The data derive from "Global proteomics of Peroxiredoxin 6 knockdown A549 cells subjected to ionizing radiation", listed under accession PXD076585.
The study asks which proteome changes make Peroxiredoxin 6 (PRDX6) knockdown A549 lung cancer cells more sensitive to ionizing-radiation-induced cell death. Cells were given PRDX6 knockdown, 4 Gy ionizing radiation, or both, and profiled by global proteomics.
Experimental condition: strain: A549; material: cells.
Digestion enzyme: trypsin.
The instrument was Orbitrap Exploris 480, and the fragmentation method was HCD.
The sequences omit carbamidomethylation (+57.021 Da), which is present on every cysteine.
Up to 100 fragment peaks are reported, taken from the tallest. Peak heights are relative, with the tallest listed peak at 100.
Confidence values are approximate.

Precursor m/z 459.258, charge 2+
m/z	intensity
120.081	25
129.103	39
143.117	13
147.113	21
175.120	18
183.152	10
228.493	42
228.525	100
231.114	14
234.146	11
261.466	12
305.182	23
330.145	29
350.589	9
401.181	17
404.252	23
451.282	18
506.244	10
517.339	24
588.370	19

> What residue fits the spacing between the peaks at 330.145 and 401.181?
The observed gap, 71.036, agrees with the residue mass of alanine (A), 71.037.

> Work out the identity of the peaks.
147.11	y1
234.15	y2
305.18	y3
404.25	y4
517.34	y5
588.37	y6
330.15	b3
401.18	b4
129.10	y1-H2O
231.11	a2
120.08	Imm-F

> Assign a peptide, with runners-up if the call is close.
(-17.03)-QFAALVASK
Probability correct: 99%
Alternative assignments: none found

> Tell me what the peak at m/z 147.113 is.
m/z 147.113 is identified as y1, representing the last residue (K), charge 1+.

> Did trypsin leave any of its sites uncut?
None.